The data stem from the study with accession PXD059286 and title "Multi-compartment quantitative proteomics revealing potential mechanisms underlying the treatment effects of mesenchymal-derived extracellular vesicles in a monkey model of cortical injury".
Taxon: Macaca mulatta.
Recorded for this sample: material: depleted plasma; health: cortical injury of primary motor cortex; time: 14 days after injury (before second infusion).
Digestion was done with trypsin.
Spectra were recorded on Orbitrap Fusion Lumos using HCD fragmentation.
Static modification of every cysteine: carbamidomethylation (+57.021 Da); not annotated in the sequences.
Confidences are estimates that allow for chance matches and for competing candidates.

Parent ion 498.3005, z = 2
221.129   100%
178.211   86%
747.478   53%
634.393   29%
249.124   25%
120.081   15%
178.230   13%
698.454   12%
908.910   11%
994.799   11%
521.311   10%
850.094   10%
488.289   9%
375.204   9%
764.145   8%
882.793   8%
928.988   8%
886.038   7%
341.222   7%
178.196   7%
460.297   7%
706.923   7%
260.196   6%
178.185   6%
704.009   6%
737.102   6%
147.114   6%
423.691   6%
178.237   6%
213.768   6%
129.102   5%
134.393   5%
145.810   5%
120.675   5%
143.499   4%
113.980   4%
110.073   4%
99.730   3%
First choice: TFILNFIK - 99%
Formula: C50H78N10O11
Precursor mass error: +1.3 ppm
Backbone bonds with an ion: 5 of 7
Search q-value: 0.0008
Source protein: Vitamin K-dependent protein C (PROC, Q28506)
Residues: 84-91
Protein's organism: Macaca mulatta
Precursor neutral mass: 994.586 Da
Order taken from the database: T1-F2, N5-F6
Identified fragments: a2 221.129 | y6 747.478 | y5 634.393 | b2 249.124 | imm(F) 120.081 | y4 521.311 | FILN internal 488.289 | LNF internal 375.204 | ILN internal 341.222 | y2 260.196 | y1 147.114 | y1-H2O 129.102